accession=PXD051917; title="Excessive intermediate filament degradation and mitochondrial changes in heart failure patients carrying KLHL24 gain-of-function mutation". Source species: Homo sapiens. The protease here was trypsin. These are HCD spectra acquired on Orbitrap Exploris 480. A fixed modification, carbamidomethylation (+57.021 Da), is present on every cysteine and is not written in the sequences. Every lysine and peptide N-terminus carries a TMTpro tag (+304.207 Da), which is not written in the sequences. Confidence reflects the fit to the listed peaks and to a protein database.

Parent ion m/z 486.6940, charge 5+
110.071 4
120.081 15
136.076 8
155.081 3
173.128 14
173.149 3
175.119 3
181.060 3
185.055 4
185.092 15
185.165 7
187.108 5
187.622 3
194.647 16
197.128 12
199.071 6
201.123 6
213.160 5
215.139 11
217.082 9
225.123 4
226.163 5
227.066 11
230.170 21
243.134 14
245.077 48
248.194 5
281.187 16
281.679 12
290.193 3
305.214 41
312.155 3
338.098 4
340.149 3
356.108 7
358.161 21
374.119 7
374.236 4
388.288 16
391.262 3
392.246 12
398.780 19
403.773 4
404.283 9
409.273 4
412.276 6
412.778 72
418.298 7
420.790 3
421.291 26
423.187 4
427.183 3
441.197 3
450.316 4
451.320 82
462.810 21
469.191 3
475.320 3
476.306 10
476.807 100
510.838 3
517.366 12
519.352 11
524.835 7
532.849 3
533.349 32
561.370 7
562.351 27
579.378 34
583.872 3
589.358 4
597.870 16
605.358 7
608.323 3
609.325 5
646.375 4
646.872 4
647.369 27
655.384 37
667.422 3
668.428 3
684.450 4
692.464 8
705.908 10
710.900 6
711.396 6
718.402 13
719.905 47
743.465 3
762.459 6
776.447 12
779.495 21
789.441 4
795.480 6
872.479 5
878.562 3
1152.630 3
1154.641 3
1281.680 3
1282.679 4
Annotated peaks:
SL-CO internal 173.128
LV-CO internal 185.165
VS internal 187.108
SL internal 201.123
LV internal 213.160
LE-CO internal 215.139
ED-CO internal 217.082
LE-H2O internal 225.123
y(1)²⁺ 226.163
ED-H2O internal 227.066
LE internal 243.134
ED internal 245.077
y(2)-NH3²⁺ 281.679
y(2)²⁺ 290.193
whole tag 305.214
LED-H2O internal 340.149
EDE-H2O internal 356.108
LED internal 358.161
EDE internal 374.119
b(1) 392.246
b(2)-H2O²⁺ 403.773
b(2)²⁺ 412.778
y(1) 451.320
b(3)²⁺ 476.807
b(4)-NH3²⁺ 524.835
b(4)²⁺ 533.349
y(2)-H2O 561.370
y(2)-NH3 562.351
y(2) 579.378
b(5)-NH3²⁺ 589.358
b(5)²⁺ 597.870
b(6)-H2O²⁺ 646.375
b(6)-NH3²⁺ 646.872
b(6)²⁺ 655.384
y(3) 692.464
b(7)-H2O²⁺ 710.900
b(7)-NH3²⁺ 711.396
b(7)²⁺ 719.905
b(8)²⁺ 776.447
y(4) 779.495
y(5) 878.562
Peptide call: SKQLEDELVSLQK - 99%
Chemical formula: C89[13C]21H188N20[15N]6O33
Calculated monoisotopic mass: 2428.4359 Da
Share of listed intensity explained: 64%
Bonds covered: 12 of 12
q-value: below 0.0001
Protein match: Tropomyosin alpha-1 chain (TPM1, P09493)
Location: 36-48
Neutral mass: 2428.434 Da